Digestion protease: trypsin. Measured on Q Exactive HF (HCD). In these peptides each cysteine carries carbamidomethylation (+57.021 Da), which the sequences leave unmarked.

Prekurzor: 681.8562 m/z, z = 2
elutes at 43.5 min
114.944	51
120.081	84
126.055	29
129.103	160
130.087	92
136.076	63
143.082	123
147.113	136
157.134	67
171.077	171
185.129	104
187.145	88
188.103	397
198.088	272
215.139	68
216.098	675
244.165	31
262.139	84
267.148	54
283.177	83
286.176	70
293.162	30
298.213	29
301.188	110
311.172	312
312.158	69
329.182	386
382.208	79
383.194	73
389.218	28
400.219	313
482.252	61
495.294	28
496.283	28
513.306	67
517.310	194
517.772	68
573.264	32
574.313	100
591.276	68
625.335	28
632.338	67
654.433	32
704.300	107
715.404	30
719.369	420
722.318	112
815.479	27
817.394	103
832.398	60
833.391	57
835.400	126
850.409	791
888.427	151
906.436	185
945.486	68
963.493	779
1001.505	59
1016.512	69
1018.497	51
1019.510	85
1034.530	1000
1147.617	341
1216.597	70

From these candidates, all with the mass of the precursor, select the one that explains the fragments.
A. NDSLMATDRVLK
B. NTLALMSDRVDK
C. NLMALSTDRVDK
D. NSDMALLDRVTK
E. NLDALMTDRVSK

NTLALMSDRVDK, candidate B.

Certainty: 99%
Assigned peaks:
129.103 → y1-H2O
130.087 → y1-NH3
147.113 → y1
157.134 → int LA-CO
185.129 → int LA
187.145 → int TL-CO
188.103 → a2
198.088 → b2-H2O
215.139 → int TL
216.098 → b2
262.139 → y2
286.176 → int TLA
298.213 → int LAL
301.188 → a3
311.172 → b3-H2O
312.158 → b3-NH3
329.182 → b3
382.208 → b4-H2O
383.194 → b4-NH3
400.219 → b4
482.252 → y8^2
495.294 → b5-H2O
513.306 → b5
517.310 → y4
517.772 → y9^2
574.313 → y10^2
632.338 → y5
719.369 → y6
832.398 → y7-H2O
833.391 → y7-NH3
850.409 → y7
945.486 → y8-H2O
963.493 → y8
1016.512 → y9-H2O
1034.530 → y9
1147.617 → y10
1216.597 → b11